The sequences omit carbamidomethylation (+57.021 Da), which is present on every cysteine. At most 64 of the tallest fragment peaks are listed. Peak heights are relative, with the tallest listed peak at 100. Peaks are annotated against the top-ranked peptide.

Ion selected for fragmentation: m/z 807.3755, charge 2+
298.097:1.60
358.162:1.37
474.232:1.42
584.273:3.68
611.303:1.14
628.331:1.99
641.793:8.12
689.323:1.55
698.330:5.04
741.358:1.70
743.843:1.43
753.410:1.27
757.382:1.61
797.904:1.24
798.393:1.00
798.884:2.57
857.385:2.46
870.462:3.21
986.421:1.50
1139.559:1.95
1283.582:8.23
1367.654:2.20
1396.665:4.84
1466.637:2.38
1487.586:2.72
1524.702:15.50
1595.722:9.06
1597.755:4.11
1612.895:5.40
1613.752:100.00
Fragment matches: [(584.273, "y5"), (857.385, "y7"), (986.421, "y8"), (628.331, "b5"), (757.382, "b6"), (870.462, "b7"), (641.793, "b10++"), (698.330, "b11++"), (1524.702, "b12"), (611.303, "b5-NH3"), (689.323, "b11-H2O++"), (1613.752, "parent"), (358.162, "internal DLE")]
Leading candidate: KQELEEICHDLEA - very strong
Error: -2.4 ppm
Cleavages seen: 7 of 12
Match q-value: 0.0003
Source protein: Myosin-9 (Myh9, Q8VDD5)
Precursor neutral mass: 1612.736 Da
Cleavage: one end was not made by the enzyme
Residues whose order the peaks leave open: K1-E5, H9-D10

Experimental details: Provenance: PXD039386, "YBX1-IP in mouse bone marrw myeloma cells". The material is from Mus musculus. Sample details: material: bone marrow myeloma cells; treatment: immunoprecipitation with anti-YBX1 antibody; extract: YBX1 immunoprecipitate, in-gel trypsin digest. Proteolysis: trypsin. The spectra come from Q Exactive HF, and fragmentation was by CID.